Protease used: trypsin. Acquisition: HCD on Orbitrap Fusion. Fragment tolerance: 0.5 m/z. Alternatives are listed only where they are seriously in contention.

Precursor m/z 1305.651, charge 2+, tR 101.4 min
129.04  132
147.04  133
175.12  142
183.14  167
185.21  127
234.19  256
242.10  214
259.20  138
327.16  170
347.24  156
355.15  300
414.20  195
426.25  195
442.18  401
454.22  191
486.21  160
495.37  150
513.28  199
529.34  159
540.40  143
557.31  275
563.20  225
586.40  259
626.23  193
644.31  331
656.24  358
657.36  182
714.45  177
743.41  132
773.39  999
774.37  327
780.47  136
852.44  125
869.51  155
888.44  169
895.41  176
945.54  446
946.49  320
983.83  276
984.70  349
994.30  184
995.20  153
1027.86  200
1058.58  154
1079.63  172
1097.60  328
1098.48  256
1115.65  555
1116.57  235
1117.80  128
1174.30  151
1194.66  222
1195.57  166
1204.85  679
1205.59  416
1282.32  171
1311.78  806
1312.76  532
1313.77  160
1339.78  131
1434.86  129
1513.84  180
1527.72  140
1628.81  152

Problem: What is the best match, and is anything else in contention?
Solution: AMPSGLSPGALDSDPVGLGDPLSEISK (0.99)

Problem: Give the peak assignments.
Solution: 147.04 (y1); 234.19 (y2); 347.24 (y3); 563.20 (y5); 773.39 (y7); 888.44 (y8); 945.54 (y9); 1058.58 (y10); 1115.65 (y11); 1311.78 (y13); 656.24 (y13++); 1513.84 (y15); 1628.81 (y16); 1204.85 (y25++); 557.31 (b6); 644.31 (b7); 869.51 (b10); 1097.60 (b12); 129.04 (y1-H2O); 185.21 (b2-H2O); 426.25 (b5-H2O); 780.47 (b9-H2O); 852.44 (b10-NH3); 1079.63 (b12-H2O); 175.12 (a2); 529.34 (a6); 774.37 (y7 M+1); 946.49 (y9 M+1); 1098.48 (b12 M+1); 1116.57 (y11 M+1); 1312.76 (y13 M+1)

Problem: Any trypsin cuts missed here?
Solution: No, none.

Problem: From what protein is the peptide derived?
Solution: Puratrophin-1 (PLEKHG4, Q58EX7), residues 136 to 162.

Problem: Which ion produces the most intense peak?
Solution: At m/z 773.39 the ion is y7, which denotes the last 7 residues (PLSEISK), charge 1+.

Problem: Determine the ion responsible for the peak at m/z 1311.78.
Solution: The ion y13 accounts for m/z 1311.78: the last 13 residues (PVGLGDPLSEISK), charge 1+.